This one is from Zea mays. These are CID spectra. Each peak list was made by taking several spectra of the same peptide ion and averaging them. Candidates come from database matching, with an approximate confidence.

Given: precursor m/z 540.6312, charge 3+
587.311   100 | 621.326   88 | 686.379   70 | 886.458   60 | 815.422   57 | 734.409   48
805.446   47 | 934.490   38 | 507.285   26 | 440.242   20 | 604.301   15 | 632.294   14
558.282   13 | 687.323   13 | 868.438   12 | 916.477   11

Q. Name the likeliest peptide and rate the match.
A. KPVDFVEAINFVNK - high, 99%

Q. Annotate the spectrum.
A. {"507.29": "y4", "621.33": "y5", "734.41": "y6", "805.45": "y7", "934.49": "y8", "440.24": "b4", "587.31": "b5", "686.38": "b6", "815.42": "b7", "886.46": "b8", "604.30": "y5-NH3", "916.48": "y8-H2O", "868.44": "b8-H2O", "558.28": "internal-PVDFV", "687.32": "internal-PVDFVE"}

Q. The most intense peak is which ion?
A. The annotation at m/z 587.311 is b5, which stands for the first 5 residues (KPVDF), charge 1+.

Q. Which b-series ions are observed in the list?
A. b4, b5, b6, b7 and b8.